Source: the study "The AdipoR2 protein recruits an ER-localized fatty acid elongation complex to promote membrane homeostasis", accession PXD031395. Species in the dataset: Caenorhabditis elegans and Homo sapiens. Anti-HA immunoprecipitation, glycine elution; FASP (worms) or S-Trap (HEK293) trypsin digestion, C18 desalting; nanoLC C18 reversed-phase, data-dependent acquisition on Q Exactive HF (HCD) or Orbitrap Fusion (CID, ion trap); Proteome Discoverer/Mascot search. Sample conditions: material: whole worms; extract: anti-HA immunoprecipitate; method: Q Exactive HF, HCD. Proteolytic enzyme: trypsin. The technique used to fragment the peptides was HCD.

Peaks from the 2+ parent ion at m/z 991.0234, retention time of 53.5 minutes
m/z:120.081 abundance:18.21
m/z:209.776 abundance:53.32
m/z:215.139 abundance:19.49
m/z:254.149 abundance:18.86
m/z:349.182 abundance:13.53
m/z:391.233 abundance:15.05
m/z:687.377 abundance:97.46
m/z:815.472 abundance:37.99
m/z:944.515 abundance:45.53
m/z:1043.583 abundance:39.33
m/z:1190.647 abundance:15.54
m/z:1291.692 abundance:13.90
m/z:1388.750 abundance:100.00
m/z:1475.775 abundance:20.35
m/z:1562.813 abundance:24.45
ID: LTGFSSPTFVEKPQISSR [99%]
Modified residues: none | Formula: C89H141N23O28 | Calculated monoisotopic mass: 1980.0316 Da | Precursor error: +0.3 ppm | Cleavages seen: 11 of 17 | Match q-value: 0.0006 | Observed mass: 1980.032 Da | Stretches of unproven order: L1-T2, G3-F4, P13-I15, S16-R18
Peaks accounted for: 349.182 (y3), 687.377 (y6), 815.472 (y7), 944.515 (y8), 1043.583 (y9), 1190.647 (y10), 1291.692 (y11), 1388.750 (y12), 1475.775 (y13), 1562.813 (y14), 215.139 (b2), 254.149 (b3-H2O), 120.081 (immonium F)